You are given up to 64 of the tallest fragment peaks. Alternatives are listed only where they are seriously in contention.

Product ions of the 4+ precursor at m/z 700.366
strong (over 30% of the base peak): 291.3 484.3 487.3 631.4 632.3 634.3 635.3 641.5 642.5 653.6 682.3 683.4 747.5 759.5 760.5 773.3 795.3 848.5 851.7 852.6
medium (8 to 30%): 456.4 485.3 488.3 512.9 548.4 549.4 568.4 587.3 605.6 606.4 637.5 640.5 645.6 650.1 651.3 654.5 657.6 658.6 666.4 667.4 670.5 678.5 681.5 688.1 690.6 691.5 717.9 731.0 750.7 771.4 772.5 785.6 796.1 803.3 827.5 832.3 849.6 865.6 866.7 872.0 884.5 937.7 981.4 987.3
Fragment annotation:
634.3	y6
851.7	y16^2
759.5	y14^2
487.3	y5
641.5	b13^2
484.3	b5
747.5	y7
795.3	y15^2
631.4	b6
635.3	y6 isotope
848.5	y8
291.3	y3
731.0	y13^2
981.4	b10-NH3
849.6	y8 isotope
488.3	y5 isotope
827.5	b8
485.3	b5 isotope
Top candidate: GEPAEFPVNGVIAGWIEALTLM[Oxidation]PVGSK
Estimated probability: 90%
Modifications: oxidation on M22 | Chemical formula: C128H200N30O38S | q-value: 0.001 | Observed mass: 2797.435 Da | Order taken from the database: G1-E5, P7-V8, N9-V11, W15-L19, P23-V24, G25-K27

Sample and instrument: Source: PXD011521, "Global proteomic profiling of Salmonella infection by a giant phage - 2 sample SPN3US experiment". Peptides were generated by digestion with trypsin. Instrument for these spectra: LTQ Orbitrap Velos. Fragment masses are of low resolution, good to about 0.5 m/z.